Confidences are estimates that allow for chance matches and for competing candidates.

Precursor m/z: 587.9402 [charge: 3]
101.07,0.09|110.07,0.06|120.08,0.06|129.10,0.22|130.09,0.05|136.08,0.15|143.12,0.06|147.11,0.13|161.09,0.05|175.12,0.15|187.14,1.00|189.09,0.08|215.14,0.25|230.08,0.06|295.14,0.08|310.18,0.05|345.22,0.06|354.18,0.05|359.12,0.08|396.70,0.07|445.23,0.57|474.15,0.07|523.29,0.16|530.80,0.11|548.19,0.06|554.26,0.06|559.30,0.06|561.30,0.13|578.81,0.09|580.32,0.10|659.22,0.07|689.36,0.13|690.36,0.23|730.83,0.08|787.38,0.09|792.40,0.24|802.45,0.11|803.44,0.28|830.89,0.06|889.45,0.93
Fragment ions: 187.14 [a(2)], 889.45 [y(6)], 445.23 [y(6)++], 215.14 [b(2)], 792.40 [y(5)], 136.08 [imm. Y], 175.12 [y(1)], 580.32 [y(3)], 101.07 [imm. Q], 359.12 [internal-DGGE], 396.70 [y(5)++], 554.26 [y(14)+++], 230.08 [internal-DGG], 830.89 [y(14)++]
Peptide call: TLDGGEDGQPPDK[+114.0429]YR [90%]
PTMs: a diglycine remnant of ubiquitin on K13
Calculated monoisotopic mass: 1760.7966 Da
Precursor mass error: +1.3 ppm
Intensity explained: 59%
Residues the ladder does not order: D3-Q9, P11-D12, K13-Y14

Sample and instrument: This one is from Arabidopsis thaliana. Sample details: material: seedling; treatment: dexamethasone (DEX); dose: 10 uM; time: 6 h; medium: Murashige and Skoog medium; extract: ubiquitin remnant (K-ε-GG) peptide immunoprecipitation. Protease: trypsin. Fragmentation by HCD; spectra measured on Q Exactive Plus.